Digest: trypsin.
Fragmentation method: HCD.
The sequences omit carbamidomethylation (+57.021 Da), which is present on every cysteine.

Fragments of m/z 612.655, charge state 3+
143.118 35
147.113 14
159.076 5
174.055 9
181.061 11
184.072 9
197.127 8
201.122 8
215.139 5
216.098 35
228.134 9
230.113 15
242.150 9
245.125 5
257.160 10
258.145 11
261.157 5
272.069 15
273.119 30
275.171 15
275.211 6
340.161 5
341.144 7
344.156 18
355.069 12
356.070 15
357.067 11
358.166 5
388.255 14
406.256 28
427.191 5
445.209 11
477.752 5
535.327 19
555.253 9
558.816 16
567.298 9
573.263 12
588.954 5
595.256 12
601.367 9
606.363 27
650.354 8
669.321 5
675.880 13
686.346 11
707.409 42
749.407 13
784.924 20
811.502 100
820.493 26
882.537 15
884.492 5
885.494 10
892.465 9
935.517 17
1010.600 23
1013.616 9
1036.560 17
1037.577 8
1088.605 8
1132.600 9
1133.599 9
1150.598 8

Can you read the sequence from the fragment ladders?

Taking the precursor at m/z 612.655 with its charge of 3+, we get a neutral mass of 1834.943 Da.

We read the y series from the C-terminus, starting from water plus a proton (19.018):
y1 147.113: +128.095 = K
y2 275.171: +128.058 = Q
y3 388.255: +113.084 = L/I
y4 535.327: +147.072 = F
y5 606.363: +71.036 = A
y6 707.409: +101.046 = T
y7 820.493: +113.084 = L/I
y8 935.517: +115.024 = D
y9 1036.560: +101.043 = T
y10 1150.598: +114.038 = N
Taking the last y ion from MH+ leaves 685.35 = a gap that this step does not resolve

b ions in order from the N-terminus, measured from a proton (1.007):
b2 216.098: +215.091 = tentatively N + T, or Q + S, order unknown
b3 344.156: +128.058 = Q
b4 445.209: +101.053 = T
b5 573.263: +128.054 = Q
b6 686.346: +113.083 = L/I

These singly charged ions give only part of the sequence: {215.091}QTQLNTDLTAFLQK. Any L could be I.

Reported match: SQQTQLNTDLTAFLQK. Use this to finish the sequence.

SQ accounts for the 215.091 gap (calc. 215.091).
Total: 1834.942 Da calculated, 1834.943 Da from the precursor.

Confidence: confident, 99%
Peaks accounted for:
147.113: y(1)
216.098: b(2)
257.160: y(2)-H2O
258.145: y(2)-NH3
275.171: y(2)
344.156: b(3)
388.255: y(3)
427.191: b(4)-H2O
445.209: b(4)
535.327: y(4)
555.253: b(5)-H2O
567.298: y(10)-NH3++
573.263: b(5)
606.363: y(5)
669.321: b(6)-NH3
686.346: b(6)
707.409: y(6)
820.493: y(7)
935.517: y(8)
1036.560: y(9)
1132.600: y(10)-H2O
1133.599: y(10)-H2O M+1
1150.598: y(10)